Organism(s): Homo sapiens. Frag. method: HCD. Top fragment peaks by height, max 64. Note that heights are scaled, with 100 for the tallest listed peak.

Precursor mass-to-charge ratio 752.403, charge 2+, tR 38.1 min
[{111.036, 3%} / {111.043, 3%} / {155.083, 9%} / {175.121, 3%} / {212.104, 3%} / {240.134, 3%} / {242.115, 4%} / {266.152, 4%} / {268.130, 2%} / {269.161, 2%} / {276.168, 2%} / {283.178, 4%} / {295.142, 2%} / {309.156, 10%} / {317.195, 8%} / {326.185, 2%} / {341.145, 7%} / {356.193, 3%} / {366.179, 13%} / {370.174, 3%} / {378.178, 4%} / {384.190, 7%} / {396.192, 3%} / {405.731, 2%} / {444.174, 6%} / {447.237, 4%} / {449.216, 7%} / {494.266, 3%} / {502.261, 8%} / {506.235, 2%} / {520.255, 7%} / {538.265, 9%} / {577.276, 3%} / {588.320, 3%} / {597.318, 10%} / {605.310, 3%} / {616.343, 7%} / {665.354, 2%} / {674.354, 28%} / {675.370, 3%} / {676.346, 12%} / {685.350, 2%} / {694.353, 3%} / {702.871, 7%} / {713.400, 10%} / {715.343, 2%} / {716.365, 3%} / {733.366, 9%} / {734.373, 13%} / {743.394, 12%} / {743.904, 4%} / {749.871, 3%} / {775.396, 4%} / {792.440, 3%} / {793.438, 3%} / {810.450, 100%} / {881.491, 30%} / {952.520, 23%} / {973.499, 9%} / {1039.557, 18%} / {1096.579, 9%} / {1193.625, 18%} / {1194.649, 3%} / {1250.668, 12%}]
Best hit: VGPGPGSAAPPGLEAAR (confidence 99%)
Molecular formula: C65H106N20O21 | Explained intensity: 71% | Bond coverage: 13 of 16 | Order not fixed by the main ion series: G12-E14
Fragment ions: 175.121 y(1), 317.195 y(3), 616.343 y(6), 713.400 y(7), 810.450 y(8), 405.731 y(8)^2, 881.491 y(9), 952.520 y(10), 1039.557 y(11), 1096.579 y(12), 1193.625 y(13), 597.318 y(13)^2, 1250.668 y(14), 674.354 y(15)^2, 702.871 y(16)^2, 694.353 b(9), 792.440 y(8)-18, 588.320 y(13)-18^2, 665.354 y(15)-18^2, 447.237 b(6)-18, 605.310 b(8)-18, 676.346 b(9)-18, 743.394 prec-18^2, 155.083 int GP, 212.104 int GPG, 240.134 int AAP, 242.115 int PGS, 266.152 int APP, 309.156 int GPGP, 384.190 int PGSAA, 396.192 int PGPGS, 494.266 int PPGLE